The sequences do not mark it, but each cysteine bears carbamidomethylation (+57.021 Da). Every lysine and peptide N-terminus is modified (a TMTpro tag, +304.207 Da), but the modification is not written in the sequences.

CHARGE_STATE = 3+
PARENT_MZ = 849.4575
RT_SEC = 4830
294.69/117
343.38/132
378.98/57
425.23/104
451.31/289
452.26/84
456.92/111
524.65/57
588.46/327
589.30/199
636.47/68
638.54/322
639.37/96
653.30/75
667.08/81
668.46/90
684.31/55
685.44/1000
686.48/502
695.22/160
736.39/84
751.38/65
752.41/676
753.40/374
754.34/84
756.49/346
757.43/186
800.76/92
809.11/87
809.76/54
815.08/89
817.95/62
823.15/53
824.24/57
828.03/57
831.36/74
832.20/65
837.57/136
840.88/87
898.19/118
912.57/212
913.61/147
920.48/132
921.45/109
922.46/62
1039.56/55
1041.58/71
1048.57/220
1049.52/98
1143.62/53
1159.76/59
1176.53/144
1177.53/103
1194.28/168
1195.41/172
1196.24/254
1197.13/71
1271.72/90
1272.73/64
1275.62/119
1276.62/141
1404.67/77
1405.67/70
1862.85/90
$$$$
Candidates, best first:
* SSCLPAQQVETEGVAPHK (0.99)
Mods: only the fixed ones
Calculated mass: 2545.3456 Da
Bond coverage: 11 of 17
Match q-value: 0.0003
Protein match: Little elongation complex subunit 2 (ICE2, Q659A1)
Neutral mass: 2545.351 Da
Explained peaks: 294.69 -> y2++; 343.38 -> y3++; 378.98 -> y4++; 451.31 -> y1; 452.26 -> y1 isotope; 456.92 -> y6++; 588.46 -> y2; 636.47 -> y9++; 638.54 -> b9++; 668.46 -> y3-NH3; 685.44 -> y3; 686.48 -> y3 isotope; 752.41 -> b4; 756.49 -> y4; 757.43 -> y4 isotope; 809.11 -> b12-H2O++; 817.95 -> b12++; 831.36 -> b5-H2O; 837.57 -> y5-H2O or b13-H2O++; 898.19 -> y14++; 912.57 -> y6; 913.61 -> y6 isotope; 920.48 -> b6; 1039.56 -> b17-H2O++; 1041.58 -> y7; 1048.57 -> b7 or b17++; 1176.53 -> b8; 1177.53 -> b8 isotope; 1271.72 -> y9; 1272.73 -> y9 isotope; 1275.62 -> b9; 1404.67 -> b10; 1405.67 -> b10 isotope

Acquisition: The sample derives from Homo sapiens. Experimental condition: strain: HEK293; material: streptavidin pulldown of cell lysate; extract: biotinylated proteins (BASU proximity labelling, streptavidin enrichment); mixed conditions: ZIKV sfRNA-BoxB or control RNA motif, Zika virus or mock infection. Digestion: trypsin. Tandem mass spectra were obtained on Q Exactive HF by means of CID fragmentation. Fragment m/z values are accurate only to about 0.5.